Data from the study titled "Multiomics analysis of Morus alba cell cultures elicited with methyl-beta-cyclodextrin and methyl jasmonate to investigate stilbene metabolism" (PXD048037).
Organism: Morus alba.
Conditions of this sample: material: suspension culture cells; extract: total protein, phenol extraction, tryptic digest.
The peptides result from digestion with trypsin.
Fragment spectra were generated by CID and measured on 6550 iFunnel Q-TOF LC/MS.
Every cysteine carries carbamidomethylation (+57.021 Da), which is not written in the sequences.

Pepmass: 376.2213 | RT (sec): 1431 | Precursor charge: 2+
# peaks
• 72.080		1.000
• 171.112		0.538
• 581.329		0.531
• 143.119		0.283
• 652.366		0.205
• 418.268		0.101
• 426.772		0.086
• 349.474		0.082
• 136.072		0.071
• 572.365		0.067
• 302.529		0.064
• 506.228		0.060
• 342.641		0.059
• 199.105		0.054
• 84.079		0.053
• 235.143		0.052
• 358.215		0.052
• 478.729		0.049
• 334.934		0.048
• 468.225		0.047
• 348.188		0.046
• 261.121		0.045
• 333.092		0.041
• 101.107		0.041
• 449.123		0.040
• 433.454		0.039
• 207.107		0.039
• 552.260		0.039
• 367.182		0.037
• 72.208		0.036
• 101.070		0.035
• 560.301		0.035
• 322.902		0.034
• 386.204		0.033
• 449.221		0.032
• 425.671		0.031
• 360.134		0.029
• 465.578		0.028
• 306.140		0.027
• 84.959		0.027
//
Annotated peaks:
| m/z | ion |
|---|---|
| 72.080 | immonium V |
| 171.112 | b2 |
| 581.329 | y5 |
| 143.119 | a2 |
| 652.366 | y6 |
| 418.268 | y4 |
| 101.107 | immonium K |
Candidates, best first: {"VAYALSK": "favoured"}
Measured neutral mass: 750.428 Da